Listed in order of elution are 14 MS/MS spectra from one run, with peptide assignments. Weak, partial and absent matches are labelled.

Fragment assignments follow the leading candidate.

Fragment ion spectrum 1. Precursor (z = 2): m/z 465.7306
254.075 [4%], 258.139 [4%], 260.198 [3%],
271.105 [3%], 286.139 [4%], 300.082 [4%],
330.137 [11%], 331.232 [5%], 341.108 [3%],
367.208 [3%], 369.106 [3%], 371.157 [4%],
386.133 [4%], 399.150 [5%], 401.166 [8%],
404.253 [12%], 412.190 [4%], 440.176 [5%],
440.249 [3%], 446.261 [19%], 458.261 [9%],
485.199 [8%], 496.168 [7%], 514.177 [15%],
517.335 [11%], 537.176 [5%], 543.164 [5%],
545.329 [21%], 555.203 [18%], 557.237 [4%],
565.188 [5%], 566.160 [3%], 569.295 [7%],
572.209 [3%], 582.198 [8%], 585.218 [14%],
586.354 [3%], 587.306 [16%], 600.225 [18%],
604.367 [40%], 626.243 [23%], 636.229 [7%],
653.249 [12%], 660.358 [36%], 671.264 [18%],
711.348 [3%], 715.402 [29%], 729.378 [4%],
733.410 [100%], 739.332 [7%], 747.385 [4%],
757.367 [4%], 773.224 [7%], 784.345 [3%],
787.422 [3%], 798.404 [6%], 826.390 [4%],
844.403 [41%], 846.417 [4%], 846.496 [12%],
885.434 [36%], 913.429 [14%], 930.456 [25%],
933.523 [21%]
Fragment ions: b3-NH3 (254.075), y2 (260.198), b3 (271.105), int(VDA) (286.139), y3 (331.232), b4-NH3 (369.106), int(S[Dehydrated]SDV) (371.157), b4 (386.133), int(DVDA) (401.166), y4 (446.261), b5 (485.199), y5 (545.329), b6 (600.225), b7-H2O (653.249), y6 (660.358), b7 (671.264), y7-H2O (729.378), y7 (747.385), b8 (784.345), y8-H2O (798.404), precursor (930.456)
Best match: NS[Dehydrated]SDVDAIK
Probability correct: 0.80
Next best: NSS[Dehydrated]DVDAIK, probability 0.10
These differ only in where the modification sits.

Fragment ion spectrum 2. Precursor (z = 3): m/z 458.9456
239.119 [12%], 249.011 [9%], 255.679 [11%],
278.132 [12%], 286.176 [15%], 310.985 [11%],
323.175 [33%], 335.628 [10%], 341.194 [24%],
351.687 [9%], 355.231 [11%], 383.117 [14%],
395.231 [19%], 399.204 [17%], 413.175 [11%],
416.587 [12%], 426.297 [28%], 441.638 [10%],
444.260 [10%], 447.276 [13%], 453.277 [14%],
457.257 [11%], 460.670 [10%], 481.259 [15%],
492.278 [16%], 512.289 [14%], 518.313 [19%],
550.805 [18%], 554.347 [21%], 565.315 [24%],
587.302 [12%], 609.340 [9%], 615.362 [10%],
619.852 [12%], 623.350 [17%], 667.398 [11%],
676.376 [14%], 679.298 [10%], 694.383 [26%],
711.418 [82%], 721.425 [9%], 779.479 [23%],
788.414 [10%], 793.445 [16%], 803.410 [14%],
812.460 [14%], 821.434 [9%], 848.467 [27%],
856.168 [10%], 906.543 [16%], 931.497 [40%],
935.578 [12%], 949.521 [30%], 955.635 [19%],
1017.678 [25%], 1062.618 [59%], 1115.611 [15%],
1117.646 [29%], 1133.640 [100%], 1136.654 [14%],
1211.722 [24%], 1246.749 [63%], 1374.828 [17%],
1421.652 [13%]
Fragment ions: int(ALT) (286.176), y2 (341.194), precursor-NH3 3+ (453.277), y11-NH3 2+ (615.362), y6-NH3 (694.383), y6 (711.418), y7 (848.467), y8-H2O (931.497), b9 (935.578), y8 (949.521), y9 (1062.618), y10-H2O (1115.611), y10 (1133.640), y11 (1246.749), precursor (1374.828)
Best match: KLALTHSALVH[Carbamidomethyl]K
Probability correct: 0.70
Next best: KLALTHSALVHK[Carbamidomethyl], probability 0.05; another sequence or form, probability 0.25
These differ only in where the modification sits.

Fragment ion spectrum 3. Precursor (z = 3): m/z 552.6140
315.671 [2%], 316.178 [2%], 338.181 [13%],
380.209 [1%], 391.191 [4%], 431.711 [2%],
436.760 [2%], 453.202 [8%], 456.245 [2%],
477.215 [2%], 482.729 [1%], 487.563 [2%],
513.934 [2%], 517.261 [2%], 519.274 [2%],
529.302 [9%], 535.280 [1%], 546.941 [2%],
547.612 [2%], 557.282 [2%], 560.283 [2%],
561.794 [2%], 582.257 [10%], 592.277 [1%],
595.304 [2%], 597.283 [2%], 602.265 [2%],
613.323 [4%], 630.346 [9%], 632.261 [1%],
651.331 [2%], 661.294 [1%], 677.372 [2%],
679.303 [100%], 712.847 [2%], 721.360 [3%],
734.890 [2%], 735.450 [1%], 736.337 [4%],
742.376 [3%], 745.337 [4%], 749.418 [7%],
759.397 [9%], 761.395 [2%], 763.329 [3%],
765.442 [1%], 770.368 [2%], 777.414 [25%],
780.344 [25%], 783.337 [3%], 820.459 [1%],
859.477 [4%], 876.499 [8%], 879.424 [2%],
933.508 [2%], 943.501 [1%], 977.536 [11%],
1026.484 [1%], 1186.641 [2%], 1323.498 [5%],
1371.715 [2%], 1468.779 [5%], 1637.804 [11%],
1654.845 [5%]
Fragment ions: b5 2+ (315.671), y2 (338.181), b6-H2O 2+ (380.209), y3 (453.202), b4 (529.302), precursor-NH3 3+ (546.941), y4 (582.257), b5-NH3 (613.323), b5 (630.346), y5-H2O (661.294), y5 (679.303), y11-NH3 2+ (712.847), y11 2+ (721.360), a6 (749.418), b6-H2O (759.397), y6-NH3 (763.329), b6 (777.414), y6 (780.344), b7 (876.499), y7 (879.424), b8 (977.536), y8 (1026.484)
Best match: TIK[Carbamidomethyl]ETFVTPEDYR
Probability correct: 0.55
Next best: [Carbamidomethyl]-TIKETFVTPEDYR, probability 0.10; TIKE[Carbamidomethyl]TFVTPEDYR, probability 0.05; another sequence or form, probability 0.30
These differ only in where the modification sits.

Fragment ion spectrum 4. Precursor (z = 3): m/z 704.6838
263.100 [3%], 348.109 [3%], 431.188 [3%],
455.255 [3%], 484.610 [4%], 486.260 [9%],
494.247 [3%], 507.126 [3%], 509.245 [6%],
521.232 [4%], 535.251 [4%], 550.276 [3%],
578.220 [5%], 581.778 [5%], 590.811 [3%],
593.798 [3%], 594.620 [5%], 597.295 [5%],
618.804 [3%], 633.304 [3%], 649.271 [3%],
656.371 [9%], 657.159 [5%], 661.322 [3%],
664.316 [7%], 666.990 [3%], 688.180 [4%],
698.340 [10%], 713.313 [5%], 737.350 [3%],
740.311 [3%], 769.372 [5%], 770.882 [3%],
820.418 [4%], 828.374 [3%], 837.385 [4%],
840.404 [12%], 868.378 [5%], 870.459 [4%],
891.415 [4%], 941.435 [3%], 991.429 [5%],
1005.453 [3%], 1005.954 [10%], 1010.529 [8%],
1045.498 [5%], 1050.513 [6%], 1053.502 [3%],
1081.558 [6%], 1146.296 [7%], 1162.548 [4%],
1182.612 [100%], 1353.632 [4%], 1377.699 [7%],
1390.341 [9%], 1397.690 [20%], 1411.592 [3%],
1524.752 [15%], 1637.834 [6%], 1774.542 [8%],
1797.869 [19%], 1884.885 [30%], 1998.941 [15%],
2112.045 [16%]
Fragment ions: y5 (597.295), y18 3+ (666.990), y6 (698.340), y7 (769.372), y8 (840.404), y10 (1010.529), y11 (1081.558), y13-H2O (1377.699), b13-NH3 (1397.690), y14 (1524.752), y15 (1637.834), y16 (1797.869), y17 (1884.885), y18 (1998.941)
Best match: LNSC[Carbamidomethyl]LEEK[Carbamidomethyl]AGLAATAESYK
Probability correct: 0.65
Next best: LNSC[Carbamidomethyl]LEE[Carbamidomethyl]KAGLAATAESYK, probability 0.05; another sequence or form, probability 0.30
These differ only in where the modification sits.

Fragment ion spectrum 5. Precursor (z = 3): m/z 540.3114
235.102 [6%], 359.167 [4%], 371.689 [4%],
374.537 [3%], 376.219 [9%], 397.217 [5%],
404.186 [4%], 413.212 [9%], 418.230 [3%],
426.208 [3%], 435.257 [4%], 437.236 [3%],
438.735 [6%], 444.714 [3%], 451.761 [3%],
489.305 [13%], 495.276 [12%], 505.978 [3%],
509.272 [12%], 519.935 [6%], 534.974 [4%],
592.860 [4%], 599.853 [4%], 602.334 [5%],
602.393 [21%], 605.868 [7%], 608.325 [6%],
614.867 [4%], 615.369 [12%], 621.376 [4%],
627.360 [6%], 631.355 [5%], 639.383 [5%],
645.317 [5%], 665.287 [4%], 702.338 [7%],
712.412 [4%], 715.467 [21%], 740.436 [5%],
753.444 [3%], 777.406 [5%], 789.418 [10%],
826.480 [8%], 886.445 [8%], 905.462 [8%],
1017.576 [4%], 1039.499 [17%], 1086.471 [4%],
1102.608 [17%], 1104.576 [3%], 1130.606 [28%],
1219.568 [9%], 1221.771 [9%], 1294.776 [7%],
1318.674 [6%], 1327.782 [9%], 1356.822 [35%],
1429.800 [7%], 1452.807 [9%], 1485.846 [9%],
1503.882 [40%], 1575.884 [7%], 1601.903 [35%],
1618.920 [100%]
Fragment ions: y3 (376.219), y4 (489.305), b8 2+ (509.272), y5 (602.393), y10-H2O 2+ (605.868), y10 2+ (614.867), y6 (715.467), b7-H2O (886.445), b9 (1130.606), y11 (1356.822), y12 (1503.882), precursor (1618.920)
Best match: DFKEAK[Carbamidomethyl]QLLLTQK
Probability correct: 0.65
Next best: another sequence or form, probability 0.35

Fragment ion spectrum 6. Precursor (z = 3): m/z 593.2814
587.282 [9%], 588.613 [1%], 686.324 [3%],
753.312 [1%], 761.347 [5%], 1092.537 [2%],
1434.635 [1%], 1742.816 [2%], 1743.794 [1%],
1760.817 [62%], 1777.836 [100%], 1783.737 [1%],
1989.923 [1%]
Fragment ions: precursor-H2O 3+ (587.282), y5 (686.324), y12 2+ (761.347), precursor (1777.836)
Best match: QKIGEQAWIAYYNR + a calcium ion in place of two protons (+37.947 Da) (site open)
Probability correct: 0.35
Next best: another sequence or form, probability 0.65

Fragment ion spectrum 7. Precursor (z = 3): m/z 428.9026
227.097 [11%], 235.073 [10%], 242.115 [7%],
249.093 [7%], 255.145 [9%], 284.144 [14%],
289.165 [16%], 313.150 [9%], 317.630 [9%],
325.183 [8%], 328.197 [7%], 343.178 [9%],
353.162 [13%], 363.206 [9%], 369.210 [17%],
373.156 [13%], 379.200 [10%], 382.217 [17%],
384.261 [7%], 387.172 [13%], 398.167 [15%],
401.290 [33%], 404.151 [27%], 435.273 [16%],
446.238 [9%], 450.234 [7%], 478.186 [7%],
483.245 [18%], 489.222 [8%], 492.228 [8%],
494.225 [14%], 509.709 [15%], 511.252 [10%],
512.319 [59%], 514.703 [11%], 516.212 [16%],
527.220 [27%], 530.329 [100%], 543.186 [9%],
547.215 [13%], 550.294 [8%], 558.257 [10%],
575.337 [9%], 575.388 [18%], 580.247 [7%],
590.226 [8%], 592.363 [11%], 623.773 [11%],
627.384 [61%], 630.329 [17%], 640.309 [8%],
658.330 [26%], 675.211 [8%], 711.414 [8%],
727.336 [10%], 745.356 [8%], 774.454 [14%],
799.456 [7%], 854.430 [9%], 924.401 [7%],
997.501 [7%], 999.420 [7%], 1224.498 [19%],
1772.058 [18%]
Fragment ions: y3-NH3 (384.261), int(GT[Dehydrated]QE) (398.167), y3 (401.290), b5-NH3 (494.225), b5 (511.252), y4-H2O (512.319), y4 (530.329), y5 (627.384), b6-H2O (640.309), y6 (774.454), b9 (997.501)
Best match: LGT[Dehydrated]QEFPEILR
Probability correct: 0.55
Next best: LGTQE[Dehydrated]FPEILR, probability 0.30; another sequence or form, probability 0.15
These differ only in where the modification sits.

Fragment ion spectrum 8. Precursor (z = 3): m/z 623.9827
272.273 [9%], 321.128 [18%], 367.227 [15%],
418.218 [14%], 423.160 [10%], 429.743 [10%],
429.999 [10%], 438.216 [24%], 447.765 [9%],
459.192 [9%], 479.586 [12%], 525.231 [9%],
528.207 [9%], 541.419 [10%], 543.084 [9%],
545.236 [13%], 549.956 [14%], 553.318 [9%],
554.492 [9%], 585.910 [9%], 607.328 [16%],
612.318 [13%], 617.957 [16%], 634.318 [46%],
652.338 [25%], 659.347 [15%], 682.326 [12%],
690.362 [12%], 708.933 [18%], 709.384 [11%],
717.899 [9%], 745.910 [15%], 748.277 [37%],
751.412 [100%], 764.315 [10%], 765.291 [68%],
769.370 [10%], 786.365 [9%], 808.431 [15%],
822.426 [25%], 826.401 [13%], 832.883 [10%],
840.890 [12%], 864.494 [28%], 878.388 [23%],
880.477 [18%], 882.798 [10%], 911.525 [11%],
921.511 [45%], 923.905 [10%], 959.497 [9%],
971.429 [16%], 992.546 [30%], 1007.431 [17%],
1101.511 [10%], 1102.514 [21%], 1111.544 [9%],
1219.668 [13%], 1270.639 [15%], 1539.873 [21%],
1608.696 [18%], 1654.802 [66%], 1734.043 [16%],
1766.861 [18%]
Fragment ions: b3-H2O (321.128), b4 (438.216), b11 2+ (553.318), b6 (652.338), b14-NH3 2+ (709.384), b14 2+ (717.899), y7-NH3 (748.277), b7 (751.412), y7 (765.291), b8 (864.494), y8 (878.388), b9 (921.511), b10 (992.546), y11-H2O (1101.511), y11-NH3 (1102.514), b12 (1219.668)
Best match: SNHVTIVLGAINNTQSN[Deamidated]S
Probability correct: 0.35
Next best: SNHVTIVLGAINN[Deamidated]TQSNS, probability 0.35; SNHVTIVLGAINNTQ[Deamidated]SNS, probability 0.20; SNHVTIVLGAIN[Deamidated]NTQSNS, probability 0.05
These differ only in where the modification sits.

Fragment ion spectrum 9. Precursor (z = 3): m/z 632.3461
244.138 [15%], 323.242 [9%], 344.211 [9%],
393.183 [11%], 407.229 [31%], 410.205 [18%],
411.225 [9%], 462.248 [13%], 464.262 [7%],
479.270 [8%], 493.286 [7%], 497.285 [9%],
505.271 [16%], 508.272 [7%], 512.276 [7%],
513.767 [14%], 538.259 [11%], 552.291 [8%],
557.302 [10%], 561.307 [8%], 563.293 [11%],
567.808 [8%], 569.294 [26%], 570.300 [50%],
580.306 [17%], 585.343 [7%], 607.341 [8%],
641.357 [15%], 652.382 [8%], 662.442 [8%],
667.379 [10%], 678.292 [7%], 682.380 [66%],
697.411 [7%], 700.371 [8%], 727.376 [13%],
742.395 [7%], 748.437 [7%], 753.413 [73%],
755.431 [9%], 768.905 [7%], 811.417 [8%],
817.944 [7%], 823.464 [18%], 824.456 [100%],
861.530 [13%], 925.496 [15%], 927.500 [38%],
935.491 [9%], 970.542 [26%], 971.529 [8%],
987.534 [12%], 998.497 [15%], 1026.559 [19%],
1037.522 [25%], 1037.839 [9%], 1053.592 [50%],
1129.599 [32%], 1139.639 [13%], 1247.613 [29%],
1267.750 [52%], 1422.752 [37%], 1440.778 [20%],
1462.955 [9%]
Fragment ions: y3 (411.225), y4 (512.276), b11-NH3 2+ (563.293), y5 (569.294), b12 2+ (607.341), y6 (682.380), b7-H2O (748.437), y7 (753.413), y15-H2O 2+ (768.905), b8 (823.464), y8 (824.456), y9 (925.496), b9 (970.542), b10-H2O (1053.592), y11 (1129.599), y14-H2O (1422.752), y14 (1440.778)
Best match: VKP[Oxidation]NPTIGFTAALGTTYK
Probability correct: 0.50
Next best: VKPNP[Oxidation]TIGFTAALGTTYK, probability 0.20; another sequence or form, probability 0.30
These differ only in where the modification sits.

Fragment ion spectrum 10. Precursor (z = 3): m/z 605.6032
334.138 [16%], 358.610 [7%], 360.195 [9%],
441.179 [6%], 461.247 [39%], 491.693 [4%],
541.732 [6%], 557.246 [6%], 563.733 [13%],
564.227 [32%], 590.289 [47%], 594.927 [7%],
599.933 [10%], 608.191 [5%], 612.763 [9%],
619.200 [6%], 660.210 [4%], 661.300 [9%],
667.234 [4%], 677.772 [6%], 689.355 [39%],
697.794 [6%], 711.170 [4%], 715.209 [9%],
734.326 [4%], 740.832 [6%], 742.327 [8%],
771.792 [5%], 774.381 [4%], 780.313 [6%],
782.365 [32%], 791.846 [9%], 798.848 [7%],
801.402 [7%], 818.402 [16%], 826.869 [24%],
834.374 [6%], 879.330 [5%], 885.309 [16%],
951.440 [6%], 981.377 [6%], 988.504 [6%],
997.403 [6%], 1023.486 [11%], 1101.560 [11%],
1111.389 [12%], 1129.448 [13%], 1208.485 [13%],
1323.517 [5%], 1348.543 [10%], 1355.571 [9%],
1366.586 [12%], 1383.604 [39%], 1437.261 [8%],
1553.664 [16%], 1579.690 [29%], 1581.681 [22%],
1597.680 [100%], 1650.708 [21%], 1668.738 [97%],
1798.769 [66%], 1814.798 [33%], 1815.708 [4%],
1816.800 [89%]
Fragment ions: none made
Best match: unassigned

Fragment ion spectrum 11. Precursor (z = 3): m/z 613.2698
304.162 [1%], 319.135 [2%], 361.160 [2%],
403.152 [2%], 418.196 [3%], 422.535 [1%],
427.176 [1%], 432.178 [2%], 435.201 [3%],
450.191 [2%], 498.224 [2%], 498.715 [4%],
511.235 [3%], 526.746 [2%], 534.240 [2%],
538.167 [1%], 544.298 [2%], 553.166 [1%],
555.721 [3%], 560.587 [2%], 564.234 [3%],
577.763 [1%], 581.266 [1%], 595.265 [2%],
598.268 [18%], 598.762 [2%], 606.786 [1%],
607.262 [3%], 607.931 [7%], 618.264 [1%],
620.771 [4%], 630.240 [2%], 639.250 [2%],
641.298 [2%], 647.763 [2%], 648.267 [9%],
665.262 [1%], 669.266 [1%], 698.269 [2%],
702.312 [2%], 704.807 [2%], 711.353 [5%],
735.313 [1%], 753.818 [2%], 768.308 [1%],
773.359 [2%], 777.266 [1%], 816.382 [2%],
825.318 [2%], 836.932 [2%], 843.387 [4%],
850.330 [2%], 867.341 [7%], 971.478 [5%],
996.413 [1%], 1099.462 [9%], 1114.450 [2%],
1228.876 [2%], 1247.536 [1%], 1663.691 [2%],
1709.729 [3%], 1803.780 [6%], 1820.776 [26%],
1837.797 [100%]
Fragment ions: y2 (304.162), y3 (435.201), int(PNMAP) (511.235), b9-NH3 2+ (555.721), b9 2+ (564.234), y4 (598.268), precursor-H2O 3+ (607.262), b10 2+ (620.771), b5 (665.262), b11 2+ (702.312), y5 (711.353), b7-NH3 (850.330), b7 (867.341), y7 (971.478), b13 (1663.691), y13 (1709.729), precursor (1837.797)
Best match: KWDPNMAPYIYMER and an aluminium ion in place of three protons (+23.958 Da), position not fixed by the fragments
Probability correct: 0.90
Next best: none close

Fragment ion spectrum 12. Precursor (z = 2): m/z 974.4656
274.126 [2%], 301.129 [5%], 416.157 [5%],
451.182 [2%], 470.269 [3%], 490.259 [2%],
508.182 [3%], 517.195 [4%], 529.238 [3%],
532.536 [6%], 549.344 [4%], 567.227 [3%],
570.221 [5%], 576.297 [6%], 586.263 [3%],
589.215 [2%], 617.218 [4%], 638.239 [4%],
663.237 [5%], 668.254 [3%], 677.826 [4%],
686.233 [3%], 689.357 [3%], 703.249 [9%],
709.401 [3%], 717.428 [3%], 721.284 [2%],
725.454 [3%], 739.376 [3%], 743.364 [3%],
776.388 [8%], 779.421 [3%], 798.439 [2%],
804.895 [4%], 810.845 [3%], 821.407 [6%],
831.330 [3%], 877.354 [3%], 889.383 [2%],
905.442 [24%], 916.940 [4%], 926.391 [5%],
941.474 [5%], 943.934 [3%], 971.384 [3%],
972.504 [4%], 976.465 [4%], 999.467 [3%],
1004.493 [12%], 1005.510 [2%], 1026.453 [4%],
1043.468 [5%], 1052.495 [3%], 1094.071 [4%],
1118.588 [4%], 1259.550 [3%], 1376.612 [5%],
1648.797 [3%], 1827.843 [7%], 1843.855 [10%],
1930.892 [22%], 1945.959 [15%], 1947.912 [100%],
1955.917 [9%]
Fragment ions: b2 (301.129), b3 (416.157), b4 (517.195), b5-H2O (570.221), b6-NH3 (686.233), y6 (689.357), y7 (776.388), b7 (831.330), y8 (905.442), b8-H2O (926.391), y9 (1004.493), b9-NH3 (1026.453), b9 (1043.468), b11 (1259.550)
Best match: NWDTADQLVESIN[Ammonia-loss]GFQK
Probability correct: 0.45
Next best: NWDTADQLVESINGFQ[Ammonia-loss]K, probability 0.20; another sequence or form, probability 0.35
These differ only in where the modification sits.

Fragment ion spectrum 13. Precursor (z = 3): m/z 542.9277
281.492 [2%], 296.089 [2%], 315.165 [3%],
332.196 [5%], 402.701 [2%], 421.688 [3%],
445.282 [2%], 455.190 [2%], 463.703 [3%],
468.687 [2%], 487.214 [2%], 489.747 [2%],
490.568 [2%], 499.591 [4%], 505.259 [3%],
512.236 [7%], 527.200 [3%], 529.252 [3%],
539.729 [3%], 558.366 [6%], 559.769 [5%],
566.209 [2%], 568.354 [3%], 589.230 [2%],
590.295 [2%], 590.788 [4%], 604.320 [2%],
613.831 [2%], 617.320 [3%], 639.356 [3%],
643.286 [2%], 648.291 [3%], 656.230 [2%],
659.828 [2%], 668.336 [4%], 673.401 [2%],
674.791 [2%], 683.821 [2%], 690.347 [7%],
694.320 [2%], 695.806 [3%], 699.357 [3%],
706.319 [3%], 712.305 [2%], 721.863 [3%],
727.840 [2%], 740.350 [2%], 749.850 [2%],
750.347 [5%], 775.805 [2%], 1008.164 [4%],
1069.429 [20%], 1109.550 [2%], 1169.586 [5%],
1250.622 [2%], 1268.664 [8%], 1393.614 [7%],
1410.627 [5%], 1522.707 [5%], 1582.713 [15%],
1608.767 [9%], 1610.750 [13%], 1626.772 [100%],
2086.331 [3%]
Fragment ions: y3-NH3 (315.165), y3 (332.196), y4 (445.282), y5 (558.366), y12-H2O 2+ (690.347), y6-NH3 (694.320), y12 2+ (699.357), b6 (706.319), b9 (1069.429), y10 (1169.586), y11 (1268.664)
Best match: DNEVFTPIDLINAK plus a calcium ion in place of two protons (+37.947 Da), site not determined
Probability correct: 0.40
Next best: another sequence or form, probability 0.60

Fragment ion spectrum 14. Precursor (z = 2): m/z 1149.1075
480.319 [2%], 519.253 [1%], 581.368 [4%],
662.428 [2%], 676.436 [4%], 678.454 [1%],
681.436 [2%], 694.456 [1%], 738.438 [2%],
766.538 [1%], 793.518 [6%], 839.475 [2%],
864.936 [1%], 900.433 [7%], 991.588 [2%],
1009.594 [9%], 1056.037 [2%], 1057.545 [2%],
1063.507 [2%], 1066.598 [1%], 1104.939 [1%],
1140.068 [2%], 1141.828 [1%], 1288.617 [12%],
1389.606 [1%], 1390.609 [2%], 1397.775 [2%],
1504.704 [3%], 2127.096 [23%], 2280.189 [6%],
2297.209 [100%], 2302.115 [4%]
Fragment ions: b5 (480.319), b6 (581.368), b7-H2O (676.436), b7 (694.456), b8 (793.518), y8 (900.433), b10-H2O (991.588), b10 (1009.594), y9 (1063.507), y12 (1288.617), b14 (1397.775), y14 (1504.704), y20 (2127.096), precursor (2297.209)
Best match: GIPVLTLVDTPGAYPGLEAEER
Probability correct: 0.90
Next best: none close

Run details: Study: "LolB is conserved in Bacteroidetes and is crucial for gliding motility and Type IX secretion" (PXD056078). Organism of origin: Flavobacterium johnsoniae. The digesting enzyme was trypsin. The spectra were recorded on timsTOF Pro.